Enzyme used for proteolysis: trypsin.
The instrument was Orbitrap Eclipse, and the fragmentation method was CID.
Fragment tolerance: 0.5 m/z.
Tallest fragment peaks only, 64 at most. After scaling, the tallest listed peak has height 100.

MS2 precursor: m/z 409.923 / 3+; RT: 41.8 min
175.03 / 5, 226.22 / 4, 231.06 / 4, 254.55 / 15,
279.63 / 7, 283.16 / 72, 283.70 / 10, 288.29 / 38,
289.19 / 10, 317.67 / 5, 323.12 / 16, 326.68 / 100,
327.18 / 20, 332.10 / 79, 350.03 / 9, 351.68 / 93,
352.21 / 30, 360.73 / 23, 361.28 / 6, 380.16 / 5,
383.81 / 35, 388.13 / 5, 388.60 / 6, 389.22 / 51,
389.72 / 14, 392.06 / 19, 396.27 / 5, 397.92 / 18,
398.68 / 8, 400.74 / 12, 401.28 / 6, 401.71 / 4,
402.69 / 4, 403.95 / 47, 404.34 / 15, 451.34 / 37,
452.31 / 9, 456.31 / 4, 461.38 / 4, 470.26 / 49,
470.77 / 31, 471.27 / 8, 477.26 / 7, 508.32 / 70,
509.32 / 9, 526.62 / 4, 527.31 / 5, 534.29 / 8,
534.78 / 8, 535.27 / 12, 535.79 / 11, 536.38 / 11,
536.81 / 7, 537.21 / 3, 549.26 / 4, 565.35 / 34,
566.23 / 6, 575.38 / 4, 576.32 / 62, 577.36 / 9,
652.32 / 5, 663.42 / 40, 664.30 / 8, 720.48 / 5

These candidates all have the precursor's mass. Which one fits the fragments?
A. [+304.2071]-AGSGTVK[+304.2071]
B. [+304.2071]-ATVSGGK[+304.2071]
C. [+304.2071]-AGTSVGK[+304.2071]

Option B. Matched b and y ions stand at 5 for A, 12 for B and 7 for C.

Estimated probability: 0.99
Peak annotations: 283.16 y3^2+; 326.68 y4^2+; 332.10 b4^2+; 351.68 b5-H2O^2+; 360.73 b5^2+; 389.22 b6^2+; 403.95 precursor-H2O^3+; 451.34 y1; 452.31 y1 isotope; 477.26 b2; 508.32 y2; 509.32 y2 isotope; 565.35 y3; 566.23 y3 isotope; 576.32 b3; 577.36 b3 isotope; 652.32 y4; 663.42 b4; 664.30 b4 isotope; 720.48 b5